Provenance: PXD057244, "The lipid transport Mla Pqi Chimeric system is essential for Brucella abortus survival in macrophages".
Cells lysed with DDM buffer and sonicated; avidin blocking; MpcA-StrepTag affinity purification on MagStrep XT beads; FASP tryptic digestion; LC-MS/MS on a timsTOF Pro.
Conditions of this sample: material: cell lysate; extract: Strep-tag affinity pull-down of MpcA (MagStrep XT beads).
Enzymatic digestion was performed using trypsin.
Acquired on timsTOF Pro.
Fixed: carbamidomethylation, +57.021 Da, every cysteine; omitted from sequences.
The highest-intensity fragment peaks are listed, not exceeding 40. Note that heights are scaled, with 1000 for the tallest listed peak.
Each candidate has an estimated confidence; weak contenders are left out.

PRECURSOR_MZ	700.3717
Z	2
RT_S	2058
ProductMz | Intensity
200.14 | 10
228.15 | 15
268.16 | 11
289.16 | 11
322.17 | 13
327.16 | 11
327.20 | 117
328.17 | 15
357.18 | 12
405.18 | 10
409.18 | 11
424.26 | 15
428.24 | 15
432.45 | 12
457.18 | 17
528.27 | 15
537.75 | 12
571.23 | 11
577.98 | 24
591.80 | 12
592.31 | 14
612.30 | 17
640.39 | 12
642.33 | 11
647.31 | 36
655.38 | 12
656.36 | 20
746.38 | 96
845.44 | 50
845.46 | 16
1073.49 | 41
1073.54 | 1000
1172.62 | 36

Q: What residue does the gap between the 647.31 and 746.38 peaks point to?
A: The step is 99.07; valine (V) has residue mass 99.07 and matches it.

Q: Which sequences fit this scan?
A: NLVPMVVEQTNR, 0.99

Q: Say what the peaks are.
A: 200.14 = a2; 289.16 = y2; 327.20 = b3; 328.17 = int. VPM; 424.26 = b4; 528.27 = y9-H2O^2+; 647.31 = y5; 746.38 = y6; 845.44 = y7; 1073.54 = y9; 1172.62 = y10

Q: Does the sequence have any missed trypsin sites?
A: No missed sites.

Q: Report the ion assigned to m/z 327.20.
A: You are looking at b3 at m/z 327.20, which corresponds to the first 3 residues (NLV), charge 1+.

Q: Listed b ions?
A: b3 and b4.